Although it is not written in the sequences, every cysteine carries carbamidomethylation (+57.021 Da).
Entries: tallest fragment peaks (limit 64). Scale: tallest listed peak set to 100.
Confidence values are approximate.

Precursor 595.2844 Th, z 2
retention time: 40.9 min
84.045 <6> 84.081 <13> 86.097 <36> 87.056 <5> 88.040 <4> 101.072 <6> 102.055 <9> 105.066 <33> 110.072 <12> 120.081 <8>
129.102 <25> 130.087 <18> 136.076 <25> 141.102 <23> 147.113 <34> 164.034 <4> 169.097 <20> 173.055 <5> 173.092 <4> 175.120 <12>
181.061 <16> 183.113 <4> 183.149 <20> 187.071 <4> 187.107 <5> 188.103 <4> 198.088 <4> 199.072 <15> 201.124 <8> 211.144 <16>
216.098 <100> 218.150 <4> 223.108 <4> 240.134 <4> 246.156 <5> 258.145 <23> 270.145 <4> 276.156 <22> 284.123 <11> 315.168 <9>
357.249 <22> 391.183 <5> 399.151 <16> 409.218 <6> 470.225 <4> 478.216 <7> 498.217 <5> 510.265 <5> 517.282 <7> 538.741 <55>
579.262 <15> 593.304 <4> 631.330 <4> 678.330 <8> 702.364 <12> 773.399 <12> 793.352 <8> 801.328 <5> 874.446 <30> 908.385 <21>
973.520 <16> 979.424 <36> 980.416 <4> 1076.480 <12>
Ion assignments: 147.11 = y1 +K | 276.16 = y2 +E | 391.18 = y3 +D | 478.22 = y4 +S | 579.26 = y5 +T | 678.33 = y6 +V | 793.35 = y7 +D | 908.39 = y8 +D | 979.42 = y9 +A | 1076.48 = y10 +P | 538.74 = y10^2 | 211.14 = b2 +LP | 129.10 = y1-H2O | 130.09 = y1-NH3 | 258.15 = y2-H2O | 183.15 = a2 | 284.12 = internal PAD | 399.15 = internal PADD | 498.22 = internal PADDV | 84.05 = imm E-H2O | 84.08 = imm K-NH3 | 86.10 = imm L/I | 88.04 = imm D | 102.06 = imm E
Sequence: LPADDVTSDEK - confident
PTMs: none | Theoretical neutral mass: 1188.5510 Da | Mass error: +2.7 ppm | Explained intensity: 47% | Cleavages seen: 10 of 10 | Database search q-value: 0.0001 | Protein match: Death domain-containing protein (thoc-1, Q9N5E3) | Protein positions: 600-610 | Taxon: Caenorhabditis elegans

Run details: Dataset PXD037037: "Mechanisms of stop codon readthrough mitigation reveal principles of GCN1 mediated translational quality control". Species in the dataset: Caenorhabditis elegans and Homo sapiens. Digested with trypsin. Fragmentation by HCD; spectra measured on Q Exactive HF.